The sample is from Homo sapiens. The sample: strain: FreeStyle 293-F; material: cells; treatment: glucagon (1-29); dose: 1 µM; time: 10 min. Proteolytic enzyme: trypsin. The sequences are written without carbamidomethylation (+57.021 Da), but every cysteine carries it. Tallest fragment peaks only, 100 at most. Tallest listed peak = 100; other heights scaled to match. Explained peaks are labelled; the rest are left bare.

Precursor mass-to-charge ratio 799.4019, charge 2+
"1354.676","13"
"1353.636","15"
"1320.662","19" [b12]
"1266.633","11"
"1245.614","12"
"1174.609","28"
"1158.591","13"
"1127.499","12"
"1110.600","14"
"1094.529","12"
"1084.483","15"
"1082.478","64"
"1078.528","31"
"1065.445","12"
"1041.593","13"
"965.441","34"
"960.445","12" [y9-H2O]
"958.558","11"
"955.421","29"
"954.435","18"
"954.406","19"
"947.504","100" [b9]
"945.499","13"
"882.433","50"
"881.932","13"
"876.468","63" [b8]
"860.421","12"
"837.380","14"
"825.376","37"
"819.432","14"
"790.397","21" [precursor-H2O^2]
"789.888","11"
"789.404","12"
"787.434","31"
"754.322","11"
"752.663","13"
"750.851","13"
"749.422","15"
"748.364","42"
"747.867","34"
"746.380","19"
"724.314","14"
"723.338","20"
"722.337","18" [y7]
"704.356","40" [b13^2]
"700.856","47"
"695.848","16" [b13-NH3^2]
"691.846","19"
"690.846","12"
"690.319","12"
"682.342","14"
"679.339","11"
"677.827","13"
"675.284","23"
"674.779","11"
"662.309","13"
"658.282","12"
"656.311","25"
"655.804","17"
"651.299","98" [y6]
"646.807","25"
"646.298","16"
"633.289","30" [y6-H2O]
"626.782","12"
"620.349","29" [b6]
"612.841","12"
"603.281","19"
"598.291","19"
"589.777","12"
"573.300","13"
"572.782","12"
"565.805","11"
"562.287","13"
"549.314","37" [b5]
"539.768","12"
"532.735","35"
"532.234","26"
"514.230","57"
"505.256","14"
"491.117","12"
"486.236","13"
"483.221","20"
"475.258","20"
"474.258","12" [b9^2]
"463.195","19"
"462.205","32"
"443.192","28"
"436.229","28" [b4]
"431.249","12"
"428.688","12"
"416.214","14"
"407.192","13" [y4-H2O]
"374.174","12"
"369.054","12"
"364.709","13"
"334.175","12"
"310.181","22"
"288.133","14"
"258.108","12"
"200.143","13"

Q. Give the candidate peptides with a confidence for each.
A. ALHNLAQQAPEFSAT
Match confidence: 99%

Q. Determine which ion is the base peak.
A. The ion b9 accounts for m/z 947.504: the first 9 residues (ALHNLAQQA), charge 1+.

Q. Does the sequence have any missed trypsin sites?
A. Missed sites: 0.

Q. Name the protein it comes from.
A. Tubulin-specific chaperone D (TBCD, Q9BTW9), residues 586 to 600.

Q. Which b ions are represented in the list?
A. b4, b5, b6, b8, b9, b12 and b13.